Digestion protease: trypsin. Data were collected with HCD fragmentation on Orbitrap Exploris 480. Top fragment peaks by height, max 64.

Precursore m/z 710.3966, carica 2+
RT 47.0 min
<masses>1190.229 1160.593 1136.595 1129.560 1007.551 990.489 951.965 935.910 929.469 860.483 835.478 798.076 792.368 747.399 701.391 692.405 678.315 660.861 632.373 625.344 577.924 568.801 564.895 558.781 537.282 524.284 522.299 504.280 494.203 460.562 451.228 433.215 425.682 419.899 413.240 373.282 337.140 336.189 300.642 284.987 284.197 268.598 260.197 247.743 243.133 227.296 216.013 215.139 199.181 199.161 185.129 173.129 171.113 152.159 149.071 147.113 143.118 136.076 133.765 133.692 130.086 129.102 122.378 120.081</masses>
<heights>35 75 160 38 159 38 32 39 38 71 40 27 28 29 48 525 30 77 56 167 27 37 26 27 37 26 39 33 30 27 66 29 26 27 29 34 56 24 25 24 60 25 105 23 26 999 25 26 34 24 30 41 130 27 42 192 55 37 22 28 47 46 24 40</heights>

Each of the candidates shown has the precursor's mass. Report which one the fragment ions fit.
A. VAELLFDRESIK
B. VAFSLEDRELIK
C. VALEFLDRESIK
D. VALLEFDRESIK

Answer: C
Matched b and y ions stand at 12 for A, 7 for B, 16 for C and 12 for D.

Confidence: 0.99
Fragment matches:
ion	m/z
Imm-F	120.081
y1-H2O	129.102
y1-NH3	130.086
a2	143.118
y1	147.113
b2	171.113
y2	260.197
b3	284.197
b4	413.240
y8^2+	504.280
b9^2+	537.282
y9^2+	568.801
y10^2+	625.344
y5	632.373
y11^2+	660.861
p-H2O^2+	701.391
y6	747.399
y7	860.483
y8	1007.551
y9	1136.595
b10	1160.593